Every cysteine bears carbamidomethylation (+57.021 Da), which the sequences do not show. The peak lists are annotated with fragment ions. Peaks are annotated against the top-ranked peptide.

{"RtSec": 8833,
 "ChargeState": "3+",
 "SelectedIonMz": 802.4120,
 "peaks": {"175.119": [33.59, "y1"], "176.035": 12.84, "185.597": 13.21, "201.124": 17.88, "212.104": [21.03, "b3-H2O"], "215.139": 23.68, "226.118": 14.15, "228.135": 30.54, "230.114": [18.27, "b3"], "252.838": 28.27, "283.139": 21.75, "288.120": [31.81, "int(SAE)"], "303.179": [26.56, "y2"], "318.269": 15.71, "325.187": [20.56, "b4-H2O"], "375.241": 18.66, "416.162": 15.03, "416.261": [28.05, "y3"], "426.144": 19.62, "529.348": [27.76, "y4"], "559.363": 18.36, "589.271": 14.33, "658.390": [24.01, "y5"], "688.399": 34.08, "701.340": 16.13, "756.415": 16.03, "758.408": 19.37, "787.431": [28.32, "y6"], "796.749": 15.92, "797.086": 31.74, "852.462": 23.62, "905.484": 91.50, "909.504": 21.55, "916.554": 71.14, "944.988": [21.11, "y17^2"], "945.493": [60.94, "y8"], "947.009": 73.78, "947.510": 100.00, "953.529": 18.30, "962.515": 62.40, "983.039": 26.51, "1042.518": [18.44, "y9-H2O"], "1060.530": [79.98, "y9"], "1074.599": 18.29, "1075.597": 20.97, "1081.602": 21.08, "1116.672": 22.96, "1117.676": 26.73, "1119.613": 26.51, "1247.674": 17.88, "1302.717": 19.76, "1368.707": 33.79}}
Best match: GATISSPLGSVDFLDSAEEILQR [90%]
Mods: none
Chemical formula: C104H169N27O38
Calculated mass: 2404.2122 Da
Bond coverage: 10 of 22
Protein's organism: Nematostella vectensis
Order not fixed by the main ion series: G1-T3, I4-S6, P7-L14, S16-A17

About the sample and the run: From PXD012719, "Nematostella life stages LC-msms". Biological source: Nematostella vectensis. Cleaved with trypsin. MS instrument: Q Exactive | fragmentation: HCD.